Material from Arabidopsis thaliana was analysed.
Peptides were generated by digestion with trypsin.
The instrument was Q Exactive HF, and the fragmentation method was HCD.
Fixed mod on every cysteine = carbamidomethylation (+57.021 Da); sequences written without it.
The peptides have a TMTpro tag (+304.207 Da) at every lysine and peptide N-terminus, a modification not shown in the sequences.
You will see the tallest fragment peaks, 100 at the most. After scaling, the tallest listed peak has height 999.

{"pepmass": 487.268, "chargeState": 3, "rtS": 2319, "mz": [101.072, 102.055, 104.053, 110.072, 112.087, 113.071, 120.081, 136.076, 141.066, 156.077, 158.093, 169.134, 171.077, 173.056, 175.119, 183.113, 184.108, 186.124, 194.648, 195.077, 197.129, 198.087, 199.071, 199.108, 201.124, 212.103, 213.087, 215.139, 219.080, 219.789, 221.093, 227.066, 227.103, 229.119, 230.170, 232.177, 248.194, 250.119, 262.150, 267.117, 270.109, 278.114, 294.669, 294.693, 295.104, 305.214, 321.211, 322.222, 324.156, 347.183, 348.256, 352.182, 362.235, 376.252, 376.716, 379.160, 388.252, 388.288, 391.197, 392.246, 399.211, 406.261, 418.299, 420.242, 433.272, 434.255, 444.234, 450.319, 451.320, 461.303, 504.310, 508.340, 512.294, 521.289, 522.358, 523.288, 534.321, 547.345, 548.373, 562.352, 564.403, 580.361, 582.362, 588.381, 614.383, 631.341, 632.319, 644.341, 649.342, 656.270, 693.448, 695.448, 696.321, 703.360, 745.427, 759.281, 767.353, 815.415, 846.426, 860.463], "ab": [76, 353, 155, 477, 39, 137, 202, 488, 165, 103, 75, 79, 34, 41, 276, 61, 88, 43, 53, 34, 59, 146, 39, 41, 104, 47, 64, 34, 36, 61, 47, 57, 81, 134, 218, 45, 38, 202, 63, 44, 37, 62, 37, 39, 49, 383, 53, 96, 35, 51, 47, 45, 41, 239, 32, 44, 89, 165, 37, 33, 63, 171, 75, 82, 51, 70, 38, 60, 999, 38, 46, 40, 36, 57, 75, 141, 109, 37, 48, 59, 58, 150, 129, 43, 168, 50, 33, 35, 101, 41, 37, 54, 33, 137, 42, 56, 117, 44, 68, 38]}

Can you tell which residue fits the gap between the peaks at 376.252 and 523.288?
The interval measures 147.036 and matches methionine (M) with oxidation, residue mass 147.035.

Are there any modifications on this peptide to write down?
Yes, it is modified: oxidation on M2.

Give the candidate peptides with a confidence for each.
1. AM[Oxidation]EDLEK | high, 90%

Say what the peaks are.
y1 451.32, y2 580.36, y3 693.45, b1 376.25, b2 523.29, b4 767.35, y2-H2O 562.35, b4-CH4SO 703.36, a1 348.26, Imm-E 102.06, Imm-M 104.05, whole tag 305.21

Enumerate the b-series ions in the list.
b1, b2 and b4.

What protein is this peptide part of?
Glucose-6-phosphate isomerase 1, chloroplastic (PGI1, Q8H103), residues 117 to 123; it is shared, with other genes numbering 4.